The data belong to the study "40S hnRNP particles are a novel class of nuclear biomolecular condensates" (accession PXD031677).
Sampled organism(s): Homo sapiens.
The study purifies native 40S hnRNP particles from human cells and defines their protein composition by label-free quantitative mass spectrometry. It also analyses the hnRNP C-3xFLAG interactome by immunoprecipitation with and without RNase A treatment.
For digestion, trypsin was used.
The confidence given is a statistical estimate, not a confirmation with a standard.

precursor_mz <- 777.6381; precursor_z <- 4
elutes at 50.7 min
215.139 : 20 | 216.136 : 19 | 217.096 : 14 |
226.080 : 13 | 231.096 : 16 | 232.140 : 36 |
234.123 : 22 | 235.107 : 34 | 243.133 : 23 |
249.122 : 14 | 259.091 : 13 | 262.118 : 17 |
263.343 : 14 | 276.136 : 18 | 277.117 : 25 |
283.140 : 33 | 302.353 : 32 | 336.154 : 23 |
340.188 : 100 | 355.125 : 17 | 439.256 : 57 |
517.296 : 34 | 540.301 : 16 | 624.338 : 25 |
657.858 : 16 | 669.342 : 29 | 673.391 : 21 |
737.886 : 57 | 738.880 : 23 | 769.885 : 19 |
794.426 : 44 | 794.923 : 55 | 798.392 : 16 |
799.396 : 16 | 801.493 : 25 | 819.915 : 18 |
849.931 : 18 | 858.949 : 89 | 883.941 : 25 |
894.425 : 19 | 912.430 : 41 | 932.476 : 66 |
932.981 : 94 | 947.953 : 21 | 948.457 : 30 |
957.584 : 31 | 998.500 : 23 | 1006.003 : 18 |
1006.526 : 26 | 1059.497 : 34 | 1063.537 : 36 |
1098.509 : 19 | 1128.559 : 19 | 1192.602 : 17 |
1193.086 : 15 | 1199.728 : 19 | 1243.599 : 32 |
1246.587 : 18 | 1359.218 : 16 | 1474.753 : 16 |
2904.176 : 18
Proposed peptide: NAPLEVTEENFFEIC[+57.0215]DELGVKRPSSVK
Confidence in the match: 0.99
Mods: carbamidomethylation on C15; Calculated monoisotopic mass: 3106.5281 Da; Error: -1.6 ppm; Explained intensity: 50%; Order taken from the database: A2-P3, L4-V6, T7-N10, C15-D16, E17-L18, G19-V20, P23-K27
Interpreted peaks:
b3: 283.140
int. PLE: 340.188
int. PLEV: 439.256
y5: 517.296
int. PLEVT: 540.301
b6: 624.338
int. PLEVTE: 669.342
y6: 673.391
y13++: 737.886
y14++: 794.426
y14++ 13C: 794.923
y7: 801.493
y15-H2O++: 849.931
y15++: 858.949
y16++: 932.476
y16++ 13C: 932.981
y9: 957.584
y26+++: 998.500
y17++: 1006.003
y11: 1199.728
y13: 1474.753